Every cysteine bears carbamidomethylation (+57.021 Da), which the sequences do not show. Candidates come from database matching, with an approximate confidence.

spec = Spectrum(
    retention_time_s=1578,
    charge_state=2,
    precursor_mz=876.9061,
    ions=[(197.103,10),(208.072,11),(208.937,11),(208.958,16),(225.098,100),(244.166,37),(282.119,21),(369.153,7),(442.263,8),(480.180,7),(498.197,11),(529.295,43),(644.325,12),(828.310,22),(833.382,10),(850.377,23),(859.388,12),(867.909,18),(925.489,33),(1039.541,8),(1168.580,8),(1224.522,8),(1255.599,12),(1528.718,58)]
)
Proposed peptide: SHGSESENPAIDSPTPK
Estimated probability: 0.99
Formula: C72H113N21O30
Theoretical neutral mass: 1751.7962 Da
Backbone bonds with an ion: 12 of 16
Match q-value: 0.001
Protein: Catalase-peroxidase (katG, A0A9R0NXZ1)
Position in protein: 31-47
Protein's organism: Amycolatopsis mediterranei
Termini: one end was not made by the enzyme
Stretches of unproven order: P9-I11, P14-T15, P16-K17
Explained peaks: a2 = 197.10, b2 = 225.10, y2 = 244.17, b3 = 282.12, b4 = 369.15, y4 = 442.26, b5-H2O = 480.18, b5 = 498.20, y5 = 529.30, y6 = 644.33, b8 = 828.31, y16++ = 833.38, p-H2O++ = 867.91, y9 = 925.49, y10 = 1039.54, y11 = 1168.58, b12 = 1224.52, y12 = 1255.60, y15 = 1528.72

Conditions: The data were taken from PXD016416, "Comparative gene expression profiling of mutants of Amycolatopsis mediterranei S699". The sample was obtained from Amycolatopsis mediterranei S699. Sample conditions: material: cells. The enzyme used for digestion was trypsin. Source instrument: Q Exactive.